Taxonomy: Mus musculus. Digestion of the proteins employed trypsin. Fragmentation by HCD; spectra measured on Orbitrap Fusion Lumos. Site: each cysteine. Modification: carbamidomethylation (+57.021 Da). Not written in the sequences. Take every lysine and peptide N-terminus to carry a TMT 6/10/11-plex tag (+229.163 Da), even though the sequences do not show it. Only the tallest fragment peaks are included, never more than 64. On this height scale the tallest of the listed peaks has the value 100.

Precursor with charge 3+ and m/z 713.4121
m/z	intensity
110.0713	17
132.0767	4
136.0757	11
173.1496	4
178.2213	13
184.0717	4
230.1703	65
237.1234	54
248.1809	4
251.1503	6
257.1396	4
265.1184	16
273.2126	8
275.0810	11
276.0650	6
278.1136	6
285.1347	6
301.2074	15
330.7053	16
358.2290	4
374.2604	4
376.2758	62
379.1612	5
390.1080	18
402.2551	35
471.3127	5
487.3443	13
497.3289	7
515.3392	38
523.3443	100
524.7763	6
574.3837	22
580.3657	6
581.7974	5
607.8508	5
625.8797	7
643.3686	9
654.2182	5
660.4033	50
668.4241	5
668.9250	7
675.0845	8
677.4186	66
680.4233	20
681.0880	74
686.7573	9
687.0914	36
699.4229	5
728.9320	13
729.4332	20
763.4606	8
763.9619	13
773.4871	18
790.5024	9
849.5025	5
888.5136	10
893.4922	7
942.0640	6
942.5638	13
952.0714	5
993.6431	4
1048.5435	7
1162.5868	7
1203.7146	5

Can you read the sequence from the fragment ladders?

Precursor m/z = 713.4121, charge = 3+, neutral mass = 2137.214 Da.

Start at 19.018 (water plus a proton) and follow the y series from the C-terminus:
y1 376.2758: +357.2580 = K(+229.16)
y2 523.3443: +147.0685 = F
y3 580.3657: +57.0214 = G
y4 677.4186: +97.0529 = P
y5 790.5024: +113.0838 = L/I
From: last y ion; to: whole peptide (MH+); difference: 1347.72 = a gap, not read here

The b series goes from the N-terminus, and its starting value is a proton (1.007):
b1 301.2074: +300.2001 = A with the terminal +229.16
b2 402.2551: +101.0477 = T
b3 515.3392: +113.0841 = L/I

Joining the ladders at b 515.3392 and y 790.5024: 833.39 = a gap, not read here

Result: ATL{833.39}LPGFK, incomplete where a mass is shown. Leu and Ile weigh the same, so both are written L.

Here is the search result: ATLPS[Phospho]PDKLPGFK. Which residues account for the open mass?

The gap of 833.39 is PS[Phospho]PDK[TMT6plex], calculated 833.389.
Whole peptide: calculated 2137.216 Da, measured 2137.214.

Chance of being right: 0.99
Fragment ions: {"230.1703": "whole tag", "273.2126": "a1", "301.2074": "b1", "374.2604": "a2", "376.2758": "y1", "402.2551": "b2", "487.3443": "a3", "497.3289": "b3-18", "515.3392": "b3", "523.3443": "y2", "574.3837": "y6^2+", "580.3657": "y3", "625.8797": "b8-98^2+", "677.4186": "y4", "680.4233": "y8^2+", "763.4606": "y10-98^2+", "763.9619": "y10-98^2+ iso1", "790.5024": "y5", "893.4922": "b7-98"}